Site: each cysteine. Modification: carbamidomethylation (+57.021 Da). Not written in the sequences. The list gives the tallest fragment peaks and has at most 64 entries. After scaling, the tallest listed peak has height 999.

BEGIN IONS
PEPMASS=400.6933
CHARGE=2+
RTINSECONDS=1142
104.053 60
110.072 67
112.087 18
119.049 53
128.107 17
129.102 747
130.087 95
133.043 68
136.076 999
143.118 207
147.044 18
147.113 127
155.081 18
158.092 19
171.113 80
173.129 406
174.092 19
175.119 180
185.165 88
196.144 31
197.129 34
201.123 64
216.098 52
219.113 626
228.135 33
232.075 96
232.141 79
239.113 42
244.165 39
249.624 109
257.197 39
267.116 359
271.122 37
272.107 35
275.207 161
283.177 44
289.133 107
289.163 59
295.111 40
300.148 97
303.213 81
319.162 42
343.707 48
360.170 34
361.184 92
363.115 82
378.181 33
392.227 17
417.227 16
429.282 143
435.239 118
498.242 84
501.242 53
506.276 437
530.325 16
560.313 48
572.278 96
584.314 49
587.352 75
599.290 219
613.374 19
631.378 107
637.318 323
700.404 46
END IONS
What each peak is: y1+ 147.113 | y2+ 244.165 | y1-H2O+ 129.102 | y1-NH3+ 130.087
Potential peptides: {"QPSEDPK": "75%"}
Measured neutral mass: 799.372 Da

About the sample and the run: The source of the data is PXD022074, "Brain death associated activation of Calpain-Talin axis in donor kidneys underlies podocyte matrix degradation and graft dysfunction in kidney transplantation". In terms of species, the sample is from Homo sapiens. Enzymatic digestion was performed using trypsin. Spectra from Q Exactive HF.